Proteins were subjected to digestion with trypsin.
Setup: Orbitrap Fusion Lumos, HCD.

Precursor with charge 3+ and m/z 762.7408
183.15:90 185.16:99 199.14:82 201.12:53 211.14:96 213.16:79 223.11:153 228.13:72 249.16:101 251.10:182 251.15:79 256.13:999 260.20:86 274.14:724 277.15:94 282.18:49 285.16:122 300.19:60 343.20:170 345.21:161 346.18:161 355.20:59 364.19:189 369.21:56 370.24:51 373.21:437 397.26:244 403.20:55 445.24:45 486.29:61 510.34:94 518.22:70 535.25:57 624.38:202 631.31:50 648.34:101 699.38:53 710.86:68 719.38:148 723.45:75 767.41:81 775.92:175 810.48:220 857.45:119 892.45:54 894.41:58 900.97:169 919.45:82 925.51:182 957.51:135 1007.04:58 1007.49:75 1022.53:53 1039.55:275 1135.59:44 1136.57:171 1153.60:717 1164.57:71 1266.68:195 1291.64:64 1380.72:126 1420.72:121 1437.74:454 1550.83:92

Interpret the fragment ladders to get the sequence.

The uncharged mass of the precursor at m/z 762.7408 (3+) is 2285.201 Da.

y series from the C-terminal end, starting value H2O + H+ (19.018):
y2 260.20: +241.18 = a mass that would fit K + L/I
y3 397.26: +137.06 = H
y4 510.34: +113.08 = L/I
y5 624.38: +114.04 = N
y6 723.45: +99.07 = V
y7 810.48: +87.03 = S
y8 925.51: +115.03 = D
y9 1039.55: +114.04 = N
y10 1153.60: +114.05 = N
y11 1266.68: +113.08 = L/I
y12 1380.72: +114.04 = N
y13 1437.74: +57.02 = G
y14 1550.83: +113.09 = L/I
Delta mass, final y ion to intact peptide (MH+): 735.38 = an unread stretch

Reading from the N-terminal end, the b series starts at a proton (1.007):
b? 274.14: +273.13 = a mass that would fit C(+57.02) + L/I
b? 373.21: +99.07 = V
b? 486.29: +113.08 = L/I

From b 486.29, y 1550.83 and the neutral mass: 250.10 = a mass that would fit S + Y

These steps get as far as [273.13 Da]VL[250.10 Da]LGNLNNDSVNLH[241.18 Da], leaving the gaps open. Read L as L or I.

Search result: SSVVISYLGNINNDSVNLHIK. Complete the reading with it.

- SSV: calculated 273.132, observed 273.13
- SY: calculated 250.095, observed 250.10
- IK: calculated 241.179, observed 241.18
The whole peptide comes to 2285.202 Da, against 2285.201 measured.

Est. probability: 0.99
Explained peaks:
* 185.16 = internal-VI-CO
* 199.14 = internal-VV
* 201.12 = internal-IS
* 213.16 = internal-VI
* 223.11 = internal-SY-CO
* 228.13 = internal-NI
* 249.16 = internal-YL-CO
* 251.10 = internal-SY
* 251.15 = internal-LH
* 256.13 = b_3-H2O+
* 260.20 = y_2+
* 274.14 = b_3+
* 277.15 = internal-YL
* 282.18 = internal-VIS-H2O
* 285.16 = internal-LGN
* 300.19 = internal-VIS
* 345.21 = a_4+
* 346.18 = internal-ISY-H2O
* 355.20 = b_4-H2O+
* 364.19 = internal-ISY
* 373.21 = b_4+
* 397.26 = y_3+
* 486.29 = b_5+
* 510.34 = y_4+
* 624.38 = y_5+
* 710.86 = y_13-NH3++
* 719.38 = y_13++
* 723.45 = y_6+
* 767.41 = y_14-NH3++
* 775.92 = y_14++
* 810.48 = y_7+
* 857.45 = y_15++
* 892.45 = y_16-NH3++
* 900.97 = y_16++
* 925.51 = y_8+
* 957.51 = y_17++
* 1007.04 = y_18++
* 1022.53 = y_9-NH3+
* 1039.55 = y_9+
* 1135.59 = y_10-H2O+
* 1136.57 = y_10-NH3+
* 1153.60 = y_10+
* 1266.68 = y_11+
* 1380.72 = y_12+
* 1420.72 = y_13-NH3+
* 1437.74 = y_13+
* 1550.83 = y_14+